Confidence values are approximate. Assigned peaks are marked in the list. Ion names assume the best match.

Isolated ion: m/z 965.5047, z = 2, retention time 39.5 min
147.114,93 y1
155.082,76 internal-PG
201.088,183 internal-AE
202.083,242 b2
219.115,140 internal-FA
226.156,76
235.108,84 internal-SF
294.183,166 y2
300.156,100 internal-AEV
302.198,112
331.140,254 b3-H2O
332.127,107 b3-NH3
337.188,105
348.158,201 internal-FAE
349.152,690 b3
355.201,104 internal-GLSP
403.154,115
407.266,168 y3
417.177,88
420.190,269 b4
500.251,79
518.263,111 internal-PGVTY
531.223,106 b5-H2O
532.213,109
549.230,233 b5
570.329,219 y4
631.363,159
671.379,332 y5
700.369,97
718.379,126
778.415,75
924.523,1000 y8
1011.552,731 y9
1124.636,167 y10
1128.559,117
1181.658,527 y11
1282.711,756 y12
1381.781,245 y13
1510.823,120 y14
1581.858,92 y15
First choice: NSFAEVTGLSPGVTYLFK (very strong)
Modifications: none; Elemental formula: C90H136N20O27; Calculated mass: 1928.9884 Da; Precursor mass error: +3.3 ppm

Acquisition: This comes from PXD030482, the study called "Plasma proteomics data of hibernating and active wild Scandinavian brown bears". In terms of species, the sample is from Ursus arctos arctos. The sample: material: blood plasma (EDTA); extract: 50K MWCO filter permeate. For digestion, trypsin was used. Mass spectrometer: Q Exactive HF. Fragmentation method: HCD.